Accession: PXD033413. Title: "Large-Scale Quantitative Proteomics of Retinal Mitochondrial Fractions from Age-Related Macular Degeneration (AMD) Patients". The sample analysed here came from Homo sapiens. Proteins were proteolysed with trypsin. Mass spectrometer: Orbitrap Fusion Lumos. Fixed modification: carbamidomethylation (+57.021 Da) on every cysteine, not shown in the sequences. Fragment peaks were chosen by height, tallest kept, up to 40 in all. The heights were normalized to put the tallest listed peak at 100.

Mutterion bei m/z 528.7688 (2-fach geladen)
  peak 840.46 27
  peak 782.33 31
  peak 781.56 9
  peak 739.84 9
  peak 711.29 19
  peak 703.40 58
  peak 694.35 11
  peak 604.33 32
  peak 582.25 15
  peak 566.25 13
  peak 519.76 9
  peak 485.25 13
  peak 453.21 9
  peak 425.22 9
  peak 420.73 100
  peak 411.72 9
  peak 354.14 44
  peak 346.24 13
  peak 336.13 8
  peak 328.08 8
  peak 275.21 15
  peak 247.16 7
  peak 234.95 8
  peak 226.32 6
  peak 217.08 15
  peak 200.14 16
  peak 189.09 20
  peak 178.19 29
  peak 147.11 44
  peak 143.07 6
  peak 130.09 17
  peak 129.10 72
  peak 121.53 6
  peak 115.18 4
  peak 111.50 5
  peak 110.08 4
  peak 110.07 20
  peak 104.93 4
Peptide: SEHVEEAKK - 0.99
PTMs: none; Formula: C44H73N13O17; Calculated mass: 1055.5247 Da; Precursor error: -1.6 ppm; Cleavages seen: 8 of 8; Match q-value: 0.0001; Precursor neutral mass: 1055.523 Da; Stretches of unproven order: none
Assignments: 110.07 imm H; 129.10 y1-H2O; 130.09 y1-NH3; 147.11 y1; 189.09 a2; 200.14 internal AK; 217.08 b2; 275.21 y2; 336.13 b3-H2O; 346.24 y3; 354.14 b3; 411.72 y7-H2O^2+; 420.73 y7^2+; 425.22 a4; 453.21 b4; 485.25 y8^2+; 519.76 prec-H2O^2+; 582.25 b5; 604.33 y5; 703.40 y6; 711.29 b6; 782.33 b7; 840.46 y7